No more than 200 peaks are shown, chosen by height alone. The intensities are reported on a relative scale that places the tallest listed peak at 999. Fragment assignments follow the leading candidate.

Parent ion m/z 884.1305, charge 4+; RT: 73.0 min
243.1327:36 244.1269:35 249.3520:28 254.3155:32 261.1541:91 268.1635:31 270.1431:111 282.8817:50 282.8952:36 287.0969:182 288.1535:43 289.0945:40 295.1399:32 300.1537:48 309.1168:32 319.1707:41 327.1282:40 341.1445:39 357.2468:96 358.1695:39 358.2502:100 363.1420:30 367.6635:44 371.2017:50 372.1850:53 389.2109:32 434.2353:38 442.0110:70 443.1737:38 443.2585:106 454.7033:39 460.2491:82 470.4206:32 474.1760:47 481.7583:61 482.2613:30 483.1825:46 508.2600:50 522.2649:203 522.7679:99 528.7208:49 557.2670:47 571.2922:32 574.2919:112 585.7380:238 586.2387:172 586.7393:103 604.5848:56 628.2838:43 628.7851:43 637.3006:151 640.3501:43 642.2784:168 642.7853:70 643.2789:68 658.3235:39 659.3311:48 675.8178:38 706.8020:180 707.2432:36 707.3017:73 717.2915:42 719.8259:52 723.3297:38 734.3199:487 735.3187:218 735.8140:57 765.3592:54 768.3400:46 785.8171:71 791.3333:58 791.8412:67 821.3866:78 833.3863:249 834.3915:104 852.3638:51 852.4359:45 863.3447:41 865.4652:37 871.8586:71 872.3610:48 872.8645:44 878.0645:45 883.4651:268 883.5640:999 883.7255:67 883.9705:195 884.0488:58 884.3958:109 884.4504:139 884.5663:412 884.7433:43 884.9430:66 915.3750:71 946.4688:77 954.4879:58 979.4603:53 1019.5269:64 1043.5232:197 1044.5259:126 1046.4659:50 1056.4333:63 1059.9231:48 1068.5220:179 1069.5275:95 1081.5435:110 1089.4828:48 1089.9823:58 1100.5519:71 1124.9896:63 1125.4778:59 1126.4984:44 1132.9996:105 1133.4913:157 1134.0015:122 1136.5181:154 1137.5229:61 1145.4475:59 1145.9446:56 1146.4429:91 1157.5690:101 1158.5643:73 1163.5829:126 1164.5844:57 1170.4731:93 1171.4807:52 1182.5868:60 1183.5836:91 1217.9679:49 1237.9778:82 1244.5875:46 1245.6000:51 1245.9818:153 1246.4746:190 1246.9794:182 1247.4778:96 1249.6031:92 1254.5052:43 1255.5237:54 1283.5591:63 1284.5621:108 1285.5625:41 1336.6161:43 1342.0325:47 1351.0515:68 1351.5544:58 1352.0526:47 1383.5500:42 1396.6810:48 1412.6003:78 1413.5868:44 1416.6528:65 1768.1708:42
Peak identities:
| m/z | ion |
|---|---|
| 261.1541 | y2 +NK |
| 389.2109 | y3 +Q |
| 460.2491 | y4 +A |
| 574.2919 | y5 +N |
| 734.3199 | y6 +C(+57.02) |
| 367.6635 | y6^2 |
| 833.3863 | y7 +V |
| 946.4688 | y8 +L |
| 1043.5232 | y9 +P |
| 522.2649 | y9^2 |
| 1100.5519 | y10 +G |
| 1157.5690 | y11 +G |
| 1244.5875 | y12 +S |
| 1416.6528 | y14 +GD |
| 371.2017 | b3 +VRD |
| 508.2600 | b4 +H |
| 637.3006 | b5 +E |
| 768.3400 | b6 +M |
| 1056.4333 | b9 +C(+57.02)AG |
| 528.7208 | b9^2 |
| 1170.4731 | b10 +N |
| 585.7380 | b10^2 |
| 1283.5591 | b11 +I |
| 642.2784 | b11^2 |
| 1412.6003 | b12 +E |
| 706.8020 | b12^2 |
| 871.8586 | b16^2 |
| 915.3750 | b17^2 +S |
| 1145.4475 | b21^2 |
| 1245.9818 | b24^2 +SGG |
| 863.3447 | b25^3 +P |
| 1351.0515 | b26^2 +L |
| 244.1269 | y2-NH3 |
| 372.1850 | y3-NH3 |
| 557.2670 | y5-NH3 |
| 717.2915 | y6-NH3 |
| 1342.0325 | b26-H2O^2 |
| 243.1327 | int(IE) |
| 268.1635 | int(GPL) |
| 289.0945 | int(C(+57.02)Q) |
| 300.1537 | int(IEG) |
| 474.1760 | int(C(+57.02)NAQ) |
| 522.7679 | y9^2+i |
| 586.2387 | b10^2+i |
| 586.7393 | b10^2+2i |
| 642.7853 | b11^2+i |
| 707.3017 | b12^2+i |
| 735.3187 | y6+i |
| 834.3915 | y7+i |
| 872.3610 | b16^2+i |
| 872.8645 | b16^2+2i |
| 1044.5259 | y9+i |
| 1145.9446 | b21^2+i |
| 1146.4429 | b21^2+2i |
| 1158.5643 | y11+i |
| 1171.4807 | b10+i |
| 1245.6000 | y12+i |
| 1246.4746 | b24^2+i |
| 1246.9794 | b24^2+2i |
| 1247.4778 | b24^2+3i |
| 1351.5544 | b26^2+i |
| 1352.0526 | b26^2+2i |
Shortlist:
- VRDHEMC(+57.02)AGNIEGGTDSC(+57.02)QGDSGGPLVC(+57.02)NAQNK - 99%
Elemental formula: C137H221N47O55S4 | Calculated monoisotopic mass: 3532.4824 Da | Error: +3.0 ppm | Source protein: Plasminogen (PLG, A0A671V3J7) | Species: Sparus aurata | Measured neutral mass: 3532.493 Da | Order not fixed by the main ion series: V1-D3, C7-G9, G13-D16, C18-Q19, G20-D21, N32-K33

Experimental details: The origin of the sample is Sparus aurata. Sample conditions: material: skin mucus; treatment: hypoxia. Cleavage enzyme: trypsin. The mass spectrometer used for acquisition was Q Exactive.